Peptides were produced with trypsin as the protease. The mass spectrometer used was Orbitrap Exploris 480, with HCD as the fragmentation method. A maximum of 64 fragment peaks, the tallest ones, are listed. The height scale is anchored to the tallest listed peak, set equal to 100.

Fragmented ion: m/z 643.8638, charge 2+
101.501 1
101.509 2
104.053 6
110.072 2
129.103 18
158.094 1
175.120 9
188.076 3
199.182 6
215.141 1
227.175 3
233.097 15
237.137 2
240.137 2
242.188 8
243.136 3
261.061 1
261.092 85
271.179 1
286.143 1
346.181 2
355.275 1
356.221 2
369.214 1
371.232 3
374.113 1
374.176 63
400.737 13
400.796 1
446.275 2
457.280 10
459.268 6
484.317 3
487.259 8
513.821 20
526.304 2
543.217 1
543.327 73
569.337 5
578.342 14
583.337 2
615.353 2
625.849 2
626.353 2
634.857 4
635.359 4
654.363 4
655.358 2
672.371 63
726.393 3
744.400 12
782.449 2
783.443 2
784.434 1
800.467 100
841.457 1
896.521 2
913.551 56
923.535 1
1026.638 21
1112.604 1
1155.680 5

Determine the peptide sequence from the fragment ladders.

The neutral mass of the precursor (m/z 643.8638, 2+) is 1285.713 Da.

y series, C-terminal end first, starting from the mass of water plus a proton (19.018):
y1 175.120: +156.102 = R
y ion 446.275: +271.155 = an unread stretch
y ion 543.327: +97.052 = P
y ion 672.371: +129.044 = E
y ion 800.467: +128.096 = K
y ion 913.551: +113.084 = L/I
y ion 1026.638: +113.087 = L/I
y ion 1155.680: +129.042 = E
From the last y ion up to MH+: 131.04 = M

Beginning at a proton (1.007), read the b ions from the N-terminus:
b2 261.092: +260.085 = maybe E + M; order not shown
b3 374.176: +113.084 = L/I
b4 487.259: +113.083 = L/I
b5 615.353: +128.094 = K
b6 744.400: +129.047 = E
b7 841.457: +97.057 = P
b ion 1112.604: +271.147 = maybe D + R; order not shown
The last b ion falls 156.11 short of MH+ minus water, which corresponds to R

Combined: MELLKEP[gap 271.147]R. These steps give only the mass of each gap. Any L could be I.

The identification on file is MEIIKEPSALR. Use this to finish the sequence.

SAL weighs 271.153, for the gap of 271.147.
Its calculated mass is 1285.706 Da, and the precursor gives 1285.713.

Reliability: secure, 99%
Explained peaks: [(175.120, "y1"), (446.275, "y4"), (543.327, "y5"), (672.371, "y6"), (800.467, "y7"), (400.737, "y7 2+"), (913.551, "y8"), (457.280, "y8 2+"), (1026.638, "y9"), (513.821, "y9 2+"), (1155.680, "y10"), (578.342, "y10 2+"), (261.092, "b2"), (374.176, "b3"), (487.259, "b4"), (615.353, "b5"), (744.400, "b6"), (841.457, "b7"), (1112.604, "b10"), (158.094, "y1-NH3"), (271.179, "y2-NH3"), (526.304, "y5-NH3"), (654.363, "y6-H2O"), (782.449, "y7-H2O"), (783.443, "y7-NH3"), (896.521, "y8-NH3"), (569.337, "y10-H2O 2+"), (726.393, "b6-H2O"), (233.097, "a2"), (346.181, "a3"), (459.268, "a4"), (634.857, "parent-H2O 2+"), (199.182, "int II-CO"), (215.141, "int EI-CO"), (227.175, "int II"), (242.188, "int IK"), (243.136, "int EI"), (356.221, "int EII"), (369.214, "int PSAL"), (371.232, "int IKE"), (484.317, "int EIIK"), (104.053, "imm. M"), (635.359, "parent-H2O 2+ isotope")]